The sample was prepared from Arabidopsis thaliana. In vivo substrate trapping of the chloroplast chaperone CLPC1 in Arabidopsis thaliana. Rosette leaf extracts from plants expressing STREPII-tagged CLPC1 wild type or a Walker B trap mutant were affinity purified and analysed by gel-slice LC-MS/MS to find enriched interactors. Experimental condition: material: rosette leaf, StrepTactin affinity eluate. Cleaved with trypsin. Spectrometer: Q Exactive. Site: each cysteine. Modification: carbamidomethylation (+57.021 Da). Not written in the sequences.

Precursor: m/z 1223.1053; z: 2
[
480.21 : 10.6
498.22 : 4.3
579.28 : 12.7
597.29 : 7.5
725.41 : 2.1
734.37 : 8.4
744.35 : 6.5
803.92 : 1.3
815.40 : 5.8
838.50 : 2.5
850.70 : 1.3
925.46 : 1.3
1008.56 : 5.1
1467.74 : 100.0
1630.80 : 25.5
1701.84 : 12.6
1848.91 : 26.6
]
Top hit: [Gln->pyro-Glu]-QGVETVFAYPGGASMEIHQALTR
ID confidence: probable, 90%
Modified residues: cyclisation to pyroglutamate on the N-terminus | Matched intensity: 96% | Cleavages seen: 7 of 22 | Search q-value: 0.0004 | Order taken from the database: Q1-T5, P10-E16, H18-R23
Peaks accounted for: y6 at 725.41, y7 at 838.50, y14 at 1467.74, y14^2+ at 734.37, y15 at 1630.80, y16 at 1701.84, y17 at 1848.91, b5 at 498.22, b6 at 597.29, b7 at 744.35, b8 at 815.40, b5-18 at 480.21, b6-18 at 579.28